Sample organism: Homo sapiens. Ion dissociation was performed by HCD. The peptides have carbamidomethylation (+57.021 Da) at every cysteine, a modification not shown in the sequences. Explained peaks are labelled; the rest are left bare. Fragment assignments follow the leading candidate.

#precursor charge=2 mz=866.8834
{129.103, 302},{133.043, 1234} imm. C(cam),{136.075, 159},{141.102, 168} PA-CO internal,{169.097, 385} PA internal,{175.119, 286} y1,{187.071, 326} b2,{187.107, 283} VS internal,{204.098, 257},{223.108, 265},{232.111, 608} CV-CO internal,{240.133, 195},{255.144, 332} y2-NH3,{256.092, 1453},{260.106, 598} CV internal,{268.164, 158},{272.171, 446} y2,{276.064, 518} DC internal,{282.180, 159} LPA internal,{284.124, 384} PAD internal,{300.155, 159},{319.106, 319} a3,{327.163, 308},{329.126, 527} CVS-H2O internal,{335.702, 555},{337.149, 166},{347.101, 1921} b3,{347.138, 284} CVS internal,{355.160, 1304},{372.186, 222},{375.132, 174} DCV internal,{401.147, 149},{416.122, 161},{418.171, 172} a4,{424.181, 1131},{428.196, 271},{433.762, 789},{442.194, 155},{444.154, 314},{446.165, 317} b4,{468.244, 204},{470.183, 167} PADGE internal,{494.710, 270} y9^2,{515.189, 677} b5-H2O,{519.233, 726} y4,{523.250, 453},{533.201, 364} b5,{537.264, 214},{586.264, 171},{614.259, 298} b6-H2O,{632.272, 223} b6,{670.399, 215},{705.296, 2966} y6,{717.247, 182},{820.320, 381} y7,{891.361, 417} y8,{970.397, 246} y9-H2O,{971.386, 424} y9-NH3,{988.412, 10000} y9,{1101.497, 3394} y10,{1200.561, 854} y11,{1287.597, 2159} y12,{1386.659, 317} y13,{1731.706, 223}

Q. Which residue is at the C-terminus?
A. That is arginine (R).

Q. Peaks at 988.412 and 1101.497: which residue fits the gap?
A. The gap is 113.085, which matches leucine or isoleucine (L/I), residue mass 113.084.

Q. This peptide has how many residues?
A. Number of residues: 16.

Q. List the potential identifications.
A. ADCVSVLPADGESCPR 99%